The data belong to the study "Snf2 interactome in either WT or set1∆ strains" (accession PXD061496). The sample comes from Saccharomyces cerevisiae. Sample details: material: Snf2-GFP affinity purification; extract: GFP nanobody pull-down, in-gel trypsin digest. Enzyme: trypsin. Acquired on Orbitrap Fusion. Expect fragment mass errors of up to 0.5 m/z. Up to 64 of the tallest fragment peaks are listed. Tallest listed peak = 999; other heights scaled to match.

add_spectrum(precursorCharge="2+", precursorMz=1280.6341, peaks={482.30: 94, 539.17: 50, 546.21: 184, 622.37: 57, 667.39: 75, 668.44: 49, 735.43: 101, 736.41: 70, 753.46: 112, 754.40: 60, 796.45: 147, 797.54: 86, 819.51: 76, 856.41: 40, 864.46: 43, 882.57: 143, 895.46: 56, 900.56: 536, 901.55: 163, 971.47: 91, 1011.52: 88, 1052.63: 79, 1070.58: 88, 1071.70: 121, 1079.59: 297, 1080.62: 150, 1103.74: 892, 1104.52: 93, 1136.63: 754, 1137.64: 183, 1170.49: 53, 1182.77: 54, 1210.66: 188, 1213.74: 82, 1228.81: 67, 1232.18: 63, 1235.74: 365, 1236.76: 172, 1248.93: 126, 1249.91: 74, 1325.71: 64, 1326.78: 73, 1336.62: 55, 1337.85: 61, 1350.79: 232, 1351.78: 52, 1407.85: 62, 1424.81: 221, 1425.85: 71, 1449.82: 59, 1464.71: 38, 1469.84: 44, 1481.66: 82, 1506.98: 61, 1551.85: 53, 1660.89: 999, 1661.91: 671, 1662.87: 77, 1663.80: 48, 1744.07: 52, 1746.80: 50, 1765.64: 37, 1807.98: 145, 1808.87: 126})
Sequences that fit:
* [Carbamidomethyl]-TPVPSTLM[Oxidation]PGGVDVGPSVESYELR (fair, 65%)
Explained peaks:
667.39 y5
796.45 y6
895.46 y7
1079.59 y9
1136.63 y10
1235.74 y11
1350.79 y12
1449.82 y13
1660.89 y16
1807.98 y17
1011.52 y19^2
1103.74 y21^2
753.46 b7
900.56 b8
1210.66 b12
1325.71 b13
1424.81 b14
1481.66 b15
622.37 b6-18
735.43 b7-18
882.57 b8-18
1746.80 b18-18
1182.77 a12
754.40 b7 iso1
797.54 y6 iso1
901.55 b8 iso1
1080.62 y9 iso1
1137.64 y10 iso1
1236.76 y11 iso1
1351.78 y12 iso1
1425.85 b14 iso1
1661.91 y16 iso1
1808.87 y17 iso1